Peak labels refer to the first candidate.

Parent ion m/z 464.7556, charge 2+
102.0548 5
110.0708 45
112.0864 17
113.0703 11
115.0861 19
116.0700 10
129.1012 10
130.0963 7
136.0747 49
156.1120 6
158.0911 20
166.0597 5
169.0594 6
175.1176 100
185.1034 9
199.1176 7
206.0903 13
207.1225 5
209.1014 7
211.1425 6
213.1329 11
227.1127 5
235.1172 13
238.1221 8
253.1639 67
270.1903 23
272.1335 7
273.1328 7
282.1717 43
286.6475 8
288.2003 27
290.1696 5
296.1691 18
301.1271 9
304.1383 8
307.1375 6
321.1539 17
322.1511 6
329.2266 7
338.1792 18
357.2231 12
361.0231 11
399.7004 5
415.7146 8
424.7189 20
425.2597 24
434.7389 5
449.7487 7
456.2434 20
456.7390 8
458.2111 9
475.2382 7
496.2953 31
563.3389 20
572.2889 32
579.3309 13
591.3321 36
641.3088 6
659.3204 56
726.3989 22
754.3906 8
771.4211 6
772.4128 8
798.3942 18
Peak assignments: imm. H (110.07); imm. R-17 (112.09); imm. Y (136.07); y1-17 (158.09); y1 (175.12); internal PH-28 (207.12); internal PH (235.12); b2-17 (253.16); b2 (270.19); internal HY-28 (273.13); y4^2 (286.65); b5^2 (296.17); internal HY (301.13); internal SPH-18 (304.14); y2-17 (321.15); internal SPH (322.15); a3 (329.23); y2 (338.18); b3 (357.22); y6-17^2 (399.70); prec-17^2 (456.24); y3-17 (458.21); y3 (475.24); a5 (563.34); y4 (572.29); b5 (591.33); y5-18 (641.31); y5 (659.32); a6 (726.40); b6 (754.39); y6-17 (798.39)
Peptide: IRSPHYR
Confidence in the match: firm
Mods: none
Error: -7.8 ppm
Share of listed intensity explained: 65%
Bond coverage: 5 of 6
Organism: Streptomyces coelicolor
Measured neutral mass: 927.497 Da

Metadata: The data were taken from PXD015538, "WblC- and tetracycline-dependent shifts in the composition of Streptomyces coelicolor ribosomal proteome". Origin (species): Streptomyces coelicolor A3(2). Conditions of this sample: strain: A3(2); material: 70S ribosome fraction; genotype: wild type; treatment: untreated. The digest was prepared with trypsin. Instrument: Q Exactive, HCD.